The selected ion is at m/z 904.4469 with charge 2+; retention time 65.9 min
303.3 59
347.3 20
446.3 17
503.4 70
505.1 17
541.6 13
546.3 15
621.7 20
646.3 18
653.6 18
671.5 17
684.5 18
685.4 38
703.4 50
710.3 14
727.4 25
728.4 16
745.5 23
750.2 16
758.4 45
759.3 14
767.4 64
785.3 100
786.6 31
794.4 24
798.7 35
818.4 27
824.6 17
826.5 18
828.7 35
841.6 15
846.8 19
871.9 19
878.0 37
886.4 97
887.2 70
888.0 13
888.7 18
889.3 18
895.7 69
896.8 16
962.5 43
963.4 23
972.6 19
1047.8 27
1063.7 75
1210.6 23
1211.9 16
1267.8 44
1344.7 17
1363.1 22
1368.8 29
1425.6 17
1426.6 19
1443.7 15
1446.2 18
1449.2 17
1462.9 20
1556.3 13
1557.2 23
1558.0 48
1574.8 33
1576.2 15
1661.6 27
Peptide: EYFTGFTGSN(deam)GTVVISK
Estimated probability: 0.90
Other candidates: none found
Chemical formula: C82H122N18O28
Calculated mass: 1806.8676 Da
Share of listed intensity explained: 31%
Bond coverage: 12 of 16
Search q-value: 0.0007
Protein's organism: Butyrivibrio fibrisolvens
Peak annotations: [(1063.7, "y_11"), (895.7, "prec-H2O^2"), (703.4, "y_7"), (758.4, "y_15^2"), (1267.8, "y_13"), (962.5, "y_10"), (1574.8, "b_15"), (1368.8, "y_14"), (818.4, "y_8"), (727.4, "b_6-H2O"), (1210.6, "y_12"), (963.4, "y_10 M+1"), (745.5, "b_6"), (347.3, "y_3"), (646.3, "y_6"), (446.3, "y_4"), (1443.7, "b_14-H2O")]

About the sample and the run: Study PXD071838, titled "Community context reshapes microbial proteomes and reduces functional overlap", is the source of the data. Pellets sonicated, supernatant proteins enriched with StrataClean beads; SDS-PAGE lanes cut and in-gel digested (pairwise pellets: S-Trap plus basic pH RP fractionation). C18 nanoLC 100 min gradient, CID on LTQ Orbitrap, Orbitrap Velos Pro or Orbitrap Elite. Proteins were subjected to digestion with trypsin. The fragmentation method was CID. Expect fragment mass errors of up to 0.5 m/z.